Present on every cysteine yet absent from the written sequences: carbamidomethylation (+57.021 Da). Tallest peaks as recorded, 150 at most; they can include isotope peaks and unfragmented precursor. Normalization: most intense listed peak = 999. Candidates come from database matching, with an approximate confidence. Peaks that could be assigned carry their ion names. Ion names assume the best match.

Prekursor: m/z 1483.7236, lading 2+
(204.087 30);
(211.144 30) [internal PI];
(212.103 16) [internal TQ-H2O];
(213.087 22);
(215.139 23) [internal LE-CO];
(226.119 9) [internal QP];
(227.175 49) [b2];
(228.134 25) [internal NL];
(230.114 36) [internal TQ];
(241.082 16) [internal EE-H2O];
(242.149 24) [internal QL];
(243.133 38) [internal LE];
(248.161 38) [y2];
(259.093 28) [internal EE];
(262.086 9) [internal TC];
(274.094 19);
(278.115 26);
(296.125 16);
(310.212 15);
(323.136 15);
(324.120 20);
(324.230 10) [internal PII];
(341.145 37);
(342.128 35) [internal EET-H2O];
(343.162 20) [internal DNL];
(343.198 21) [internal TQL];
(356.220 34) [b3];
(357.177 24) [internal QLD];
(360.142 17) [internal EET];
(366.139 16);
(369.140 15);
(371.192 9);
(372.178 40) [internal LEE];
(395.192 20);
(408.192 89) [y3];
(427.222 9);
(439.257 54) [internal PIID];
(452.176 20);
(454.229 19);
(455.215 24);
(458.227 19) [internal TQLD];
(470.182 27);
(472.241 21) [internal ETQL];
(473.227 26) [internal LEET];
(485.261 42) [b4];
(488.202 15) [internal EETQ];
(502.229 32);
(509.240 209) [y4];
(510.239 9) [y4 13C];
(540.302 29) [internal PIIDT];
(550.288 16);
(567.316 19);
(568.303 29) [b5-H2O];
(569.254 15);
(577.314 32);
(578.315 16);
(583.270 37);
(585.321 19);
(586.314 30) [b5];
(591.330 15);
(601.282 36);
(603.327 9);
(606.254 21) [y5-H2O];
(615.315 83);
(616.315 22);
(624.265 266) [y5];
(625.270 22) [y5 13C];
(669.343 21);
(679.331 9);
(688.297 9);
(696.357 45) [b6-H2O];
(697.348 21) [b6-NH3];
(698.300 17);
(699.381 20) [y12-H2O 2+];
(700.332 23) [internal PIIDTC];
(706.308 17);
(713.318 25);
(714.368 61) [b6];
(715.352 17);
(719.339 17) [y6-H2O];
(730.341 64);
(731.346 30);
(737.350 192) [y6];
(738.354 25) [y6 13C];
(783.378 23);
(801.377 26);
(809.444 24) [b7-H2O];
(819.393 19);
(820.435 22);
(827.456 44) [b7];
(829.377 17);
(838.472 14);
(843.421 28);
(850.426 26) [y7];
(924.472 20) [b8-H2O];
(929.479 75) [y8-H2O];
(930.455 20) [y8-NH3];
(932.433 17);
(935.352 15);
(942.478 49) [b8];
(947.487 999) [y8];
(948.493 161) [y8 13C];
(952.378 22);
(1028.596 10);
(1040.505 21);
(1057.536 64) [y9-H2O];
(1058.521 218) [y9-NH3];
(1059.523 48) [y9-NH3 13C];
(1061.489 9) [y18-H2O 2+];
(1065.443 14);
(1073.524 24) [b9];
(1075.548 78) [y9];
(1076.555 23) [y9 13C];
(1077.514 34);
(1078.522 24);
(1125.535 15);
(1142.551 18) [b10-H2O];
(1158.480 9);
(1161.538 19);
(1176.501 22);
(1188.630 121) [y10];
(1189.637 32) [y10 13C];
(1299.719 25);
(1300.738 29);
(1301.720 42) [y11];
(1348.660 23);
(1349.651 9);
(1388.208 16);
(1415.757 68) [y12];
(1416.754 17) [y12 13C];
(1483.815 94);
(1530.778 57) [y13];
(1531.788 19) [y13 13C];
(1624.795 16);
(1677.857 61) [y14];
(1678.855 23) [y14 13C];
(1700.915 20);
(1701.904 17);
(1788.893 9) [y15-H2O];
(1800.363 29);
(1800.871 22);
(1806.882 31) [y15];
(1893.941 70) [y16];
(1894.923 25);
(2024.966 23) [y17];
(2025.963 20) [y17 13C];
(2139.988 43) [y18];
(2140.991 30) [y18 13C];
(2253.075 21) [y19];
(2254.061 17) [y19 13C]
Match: LLEETQLDMSEFDNLLQPIIDTCTK, 99%
Mods: only the fixed ones
Error: +0.9 ppm
Intensity explained: 73%
Cleavages seen: 22 of 24
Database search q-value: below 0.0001
Protein: Calcium homeostasis endoplasmic reticulum protein (Cherp, Q8CGZ0)
Taxon: Mus musculus
Measured neutral mass: 2965.433 Da

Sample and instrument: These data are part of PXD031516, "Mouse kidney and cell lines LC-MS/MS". Sample organism: Mus musculus. The proteins underwent trypsin digestion. Note that fragmentation was by HCD.